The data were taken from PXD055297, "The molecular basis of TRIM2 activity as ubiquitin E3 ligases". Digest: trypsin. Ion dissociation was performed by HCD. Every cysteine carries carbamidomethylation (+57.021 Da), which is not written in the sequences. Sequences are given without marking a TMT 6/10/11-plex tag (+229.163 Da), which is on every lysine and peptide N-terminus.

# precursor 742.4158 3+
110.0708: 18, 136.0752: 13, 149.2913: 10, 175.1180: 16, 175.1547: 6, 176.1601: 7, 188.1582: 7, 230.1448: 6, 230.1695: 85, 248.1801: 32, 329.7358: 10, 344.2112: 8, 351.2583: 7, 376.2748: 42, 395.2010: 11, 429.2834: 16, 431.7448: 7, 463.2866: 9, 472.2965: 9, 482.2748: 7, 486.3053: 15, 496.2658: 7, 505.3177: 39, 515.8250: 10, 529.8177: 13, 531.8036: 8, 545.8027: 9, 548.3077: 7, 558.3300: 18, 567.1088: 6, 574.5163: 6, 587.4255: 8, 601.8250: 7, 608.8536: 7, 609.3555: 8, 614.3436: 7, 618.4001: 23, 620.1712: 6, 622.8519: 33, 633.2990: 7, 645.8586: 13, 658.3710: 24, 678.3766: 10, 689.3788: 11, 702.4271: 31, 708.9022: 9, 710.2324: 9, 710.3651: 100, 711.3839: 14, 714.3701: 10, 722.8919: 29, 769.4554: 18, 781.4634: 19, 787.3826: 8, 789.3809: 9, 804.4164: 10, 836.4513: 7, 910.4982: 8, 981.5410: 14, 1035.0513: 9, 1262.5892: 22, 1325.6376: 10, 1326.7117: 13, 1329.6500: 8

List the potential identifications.
KAAQNSGEAEYIEK
How sure: confident, 99%

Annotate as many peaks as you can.
ion	m/z
Y immonium	136.0752
cleaved tag	230.1695
b2^2	329.7358
y1	376.2748
b4^2	429.2834
y6-H2O^2	482.2748
b5^2	486.3053
y2	505.3177
b6^2	529.8177
b7^2	558.3300
b1	587.4255
b8-NH3^2	614.3436
y3	618.4001
b8^2	622.8519
b9^2	658.3710
b10^2	722.8919
y4	781.4634
b11^2	804.4164
y5	910.4982
y6	981.5410